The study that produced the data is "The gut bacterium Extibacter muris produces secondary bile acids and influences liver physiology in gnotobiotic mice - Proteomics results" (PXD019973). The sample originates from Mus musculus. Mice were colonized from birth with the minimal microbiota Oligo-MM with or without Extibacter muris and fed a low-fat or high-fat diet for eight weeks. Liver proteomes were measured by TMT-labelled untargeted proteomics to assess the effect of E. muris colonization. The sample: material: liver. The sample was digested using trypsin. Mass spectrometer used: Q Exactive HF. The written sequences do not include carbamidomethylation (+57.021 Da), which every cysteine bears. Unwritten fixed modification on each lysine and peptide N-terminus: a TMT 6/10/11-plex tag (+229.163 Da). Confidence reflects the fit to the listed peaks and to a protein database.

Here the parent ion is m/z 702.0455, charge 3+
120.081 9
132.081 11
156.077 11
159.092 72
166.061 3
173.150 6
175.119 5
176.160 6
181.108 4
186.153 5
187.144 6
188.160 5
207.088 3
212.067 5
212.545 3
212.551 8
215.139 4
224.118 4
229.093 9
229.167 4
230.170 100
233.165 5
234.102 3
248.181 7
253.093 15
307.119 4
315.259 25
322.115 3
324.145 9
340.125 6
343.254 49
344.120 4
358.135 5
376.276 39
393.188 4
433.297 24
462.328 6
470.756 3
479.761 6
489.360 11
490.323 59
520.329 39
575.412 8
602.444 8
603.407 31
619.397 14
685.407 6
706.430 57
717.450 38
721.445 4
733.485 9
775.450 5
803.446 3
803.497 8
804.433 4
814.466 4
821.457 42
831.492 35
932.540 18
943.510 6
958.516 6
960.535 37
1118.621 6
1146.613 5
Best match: IFINNEWHN[+0.9840]SVSGK
Certainty: secure
Other possibilities: nothing close
Modified residues: deamidation on N9
Elemental formula: C90[13C]8H148N22[15N]2O27
Precursor mass error: -0.4 ppm
Intensity explained: 83%
Bond coverage: 13 of 13
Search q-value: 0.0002
Protein match: Aldehyde dehydrogenase 1A1 (Aldh1a1, P24549)
Residues: 23-36
Species: Mus musculus
Residues the ladder does not order: none
Fragment matches: F immonium = 120.081; W immonium = 159.092; int NN = 229.093; intact tag = 230.170; int HN[+0.9840] = 253.093; a1 = 315.259; int HN[+0.9840]S-18 = 322.115; int WH = 324.145; int HN[+0.9840]S = 340.125; b1 = 343.254; int NNE = 358.135; y1 = 376.276; y2 = 433.297; a2 = 462.328; y7-18^2+ = 470.756; y7^2+ = 479.761; b2 = 490.323; y3 = 520.329; a3 = 575.412; b3 = 603.407; y4 = 619.397; y5 = 706.430; b4 = 717.450; y6-18 = 803.446; a5 = 803.497; y6-17 = 804.433; b5-17 = 814.466; y6 = 821.457; b5 = 831.492; a6 = 932.540; b6-17 = 943.510; y7 = 958.516; b6 = 960.535; a7 = 1118.621; b7 = 1146.613